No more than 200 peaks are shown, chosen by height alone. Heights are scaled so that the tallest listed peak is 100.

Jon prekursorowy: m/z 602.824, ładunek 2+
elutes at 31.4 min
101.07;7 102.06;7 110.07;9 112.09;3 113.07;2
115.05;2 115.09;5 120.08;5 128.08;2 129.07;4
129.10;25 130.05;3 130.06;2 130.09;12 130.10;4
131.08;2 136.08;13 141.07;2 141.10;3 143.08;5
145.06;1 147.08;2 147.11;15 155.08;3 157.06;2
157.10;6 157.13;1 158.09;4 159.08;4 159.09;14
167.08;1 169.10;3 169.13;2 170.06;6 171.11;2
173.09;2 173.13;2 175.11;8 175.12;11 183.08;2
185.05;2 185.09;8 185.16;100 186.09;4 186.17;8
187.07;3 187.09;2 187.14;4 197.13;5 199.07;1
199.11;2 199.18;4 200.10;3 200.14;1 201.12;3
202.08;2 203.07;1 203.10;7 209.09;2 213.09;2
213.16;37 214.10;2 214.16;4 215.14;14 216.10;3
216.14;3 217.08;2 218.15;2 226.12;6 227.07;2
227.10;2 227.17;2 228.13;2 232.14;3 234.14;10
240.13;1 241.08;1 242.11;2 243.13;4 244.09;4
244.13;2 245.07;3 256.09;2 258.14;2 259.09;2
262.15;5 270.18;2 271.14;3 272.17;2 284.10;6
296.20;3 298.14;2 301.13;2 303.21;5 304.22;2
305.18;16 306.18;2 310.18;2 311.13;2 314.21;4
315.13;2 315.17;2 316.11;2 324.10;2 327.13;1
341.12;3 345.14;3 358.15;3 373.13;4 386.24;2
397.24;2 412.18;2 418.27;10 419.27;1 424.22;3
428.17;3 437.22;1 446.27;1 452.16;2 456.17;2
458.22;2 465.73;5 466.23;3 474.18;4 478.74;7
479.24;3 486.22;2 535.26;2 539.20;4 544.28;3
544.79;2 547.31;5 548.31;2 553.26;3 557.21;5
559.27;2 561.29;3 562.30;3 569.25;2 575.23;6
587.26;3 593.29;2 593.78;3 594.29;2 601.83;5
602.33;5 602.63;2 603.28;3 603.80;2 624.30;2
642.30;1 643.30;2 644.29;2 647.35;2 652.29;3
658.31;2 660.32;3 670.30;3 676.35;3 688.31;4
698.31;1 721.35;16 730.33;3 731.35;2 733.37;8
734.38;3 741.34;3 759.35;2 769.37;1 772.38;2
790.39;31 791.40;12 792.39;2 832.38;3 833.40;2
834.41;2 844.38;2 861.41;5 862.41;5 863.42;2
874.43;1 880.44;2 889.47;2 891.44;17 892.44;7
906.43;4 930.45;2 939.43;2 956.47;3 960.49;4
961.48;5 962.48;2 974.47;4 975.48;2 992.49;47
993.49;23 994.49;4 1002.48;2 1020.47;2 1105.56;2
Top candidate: VITTGGEEIASK
Match confidence: very high, 99%
Share of listed intensity explained: 53%; Organism: Drosophila melanogaster; Precursor neutral mass: 1203.633 Da
Ions assigned: 185.16 [a2], 992.49 [y10], 213.16 [b2], 790.39 [y8], 129.10 [y1-18], 993.49 [y10+i], 891.44 [y9], 305.18 [y3], 147.11 [y1], 215.14 [internal IT], 130.09 [y1-17], 791.40 [y8+i], 234.14 [y2], 418.27 [y4], 185.09 [internal TT-18], 733.37 [y7], 186.17 [a2+i], 175.11 [internal TT-28], 203.10 [internal TT], 102.06 [E immonium], 892.44 [y9+i], 197.13 [internal IT-18], 159.08 [internal TG], 373.13 [internal GGEE], 243.13 [internal EI], 314.21 [b3], 244.09 [internal GGE], 994.49 [y10+2i], 974.47 [y10-18], 187.14 [internal IT-28], 214.16 [b2+i], 296.20 [b3-18], 544.28 [y11-18^2], 345.14 [internal TGGE], 216.10 [internal TGG], 187.07 [internal GE], 734.38 [y7+i], 676.35 [y6], 316.11 [internal GEE], 131.08 [internal TG-28], 975.48 [y10-18+i], 1105.56 [y11], 141.07 [internal TG-18], 306.18 [y3+i], 259.09 [internal EE], 397.24 [b4-18], 544.79 [y11-18^2+i], 115.05 [internal GG], 772.38 [y8-18], 419.27 [y4+i], 241.08 [internal EE-18], 437.22 [y9-18^2], 769.37 [b8-18]

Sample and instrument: Derived from Drosophila melanogaster. Proteins were digested with trypsin. MS instrument: Q Exactive | fragmentation: HCD.